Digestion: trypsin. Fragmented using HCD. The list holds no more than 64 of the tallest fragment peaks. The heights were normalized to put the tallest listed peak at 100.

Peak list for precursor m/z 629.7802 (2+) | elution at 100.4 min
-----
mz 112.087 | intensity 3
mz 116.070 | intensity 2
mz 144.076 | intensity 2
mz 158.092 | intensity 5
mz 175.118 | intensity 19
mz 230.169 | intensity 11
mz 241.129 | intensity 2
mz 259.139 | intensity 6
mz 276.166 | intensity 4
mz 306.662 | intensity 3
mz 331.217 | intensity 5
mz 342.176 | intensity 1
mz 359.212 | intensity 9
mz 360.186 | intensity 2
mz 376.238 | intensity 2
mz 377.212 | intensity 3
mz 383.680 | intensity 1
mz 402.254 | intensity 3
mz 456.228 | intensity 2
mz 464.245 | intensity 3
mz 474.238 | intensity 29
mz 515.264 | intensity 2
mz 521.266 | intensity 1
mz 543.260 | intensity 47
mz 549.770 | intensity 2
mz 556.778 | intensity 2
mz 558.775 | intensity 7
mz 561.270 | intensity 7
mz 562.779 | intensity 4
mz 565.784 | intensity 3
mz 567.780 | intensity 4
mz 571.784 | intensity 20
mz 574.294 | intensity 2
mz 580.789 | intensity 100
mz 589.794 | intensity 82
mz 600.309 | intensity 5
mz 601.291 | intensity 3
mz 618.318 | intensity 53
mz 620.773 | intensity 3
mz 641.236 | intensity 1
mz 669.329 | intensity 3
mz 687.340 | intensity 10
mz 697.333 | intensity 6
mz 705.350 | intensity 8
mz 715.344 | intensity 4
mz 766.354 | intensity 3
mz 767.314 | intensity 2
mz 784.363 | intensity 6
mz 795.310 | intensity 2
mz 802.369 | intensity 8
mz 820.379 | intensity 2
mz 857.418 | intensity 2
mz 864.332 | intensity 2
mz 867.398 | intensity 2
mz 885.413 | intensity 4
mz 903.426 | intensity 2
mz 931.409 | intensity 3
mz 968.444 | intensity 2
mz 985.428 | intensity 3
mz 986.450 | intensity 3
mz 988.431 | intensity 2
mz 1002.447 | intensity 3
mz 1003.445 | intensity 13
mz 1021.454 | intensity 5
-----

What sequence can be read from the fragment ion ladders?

The 2+ precursor at m/z 629.7802 corresponds to a neutral mass of 1257.546 Da.

y ions read from the C-terminal end; the starting point is water plus a proton (19.018):
y1 175.118: +156.100 = R
y2 276.166: +101.048 = T
y3 377.212: +101.046 = T
y4 464.245: +87.033 = S
y5 521.266: +57.021 = G
y6 618.318: +97.052 = P
Interval from the last y ion to the full peptide (MH+): 640.24 = a gap, not read here

In the b series, reading runs from the N-terminus and begins at a proton (1.007):
b1 359.212: +358.205 = E with the terminal +229.16
b2 474.238: +115.026 = D
b3 641.236: +166.998 = S(+79.97)
b5 795.310: +154.074 = a mass that would fit G + P

Match = [TMT6plex]-EDS[Phospho]PGSTTR, mass (calc.) = 1257.544 Da.

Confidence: near certain
Explained peaks: y1+ = 175.118; y2+ = 276.166; y3+ = 377.212; y4+ = 464.245; y5+ = 521.266; y6+ = 618.318; b1+ = 359.212; b2+ = 474.238; b3+ = 641.236; b5+ = 795.310; y1-NH3+ = 158.092; y2-NH3+ = 259.139; y3-NH3+ = 360.186; y6-H2O+ = 600.309; y6-NH3+ = 601.291; y7-H3PO4+ = 687.340; y8-H3PO4+ = 802.369; b2-H2O+ = 456.228; b3-H3PO4+ = 543.260; b5-H3PO4+ = 697.333; b6-H3PO4+ = 784.363; b6-H2O+ = 864.332; b7-H3PO4+ = 885.413; b8-H3PO4+ = 986.450; a1+ = 331.217; a5+ = 767.314; p-H3PO4++ = 580.789; p-H2O++ = 620.773; imm(R-NH3) = 112.087; tag ion = 230.169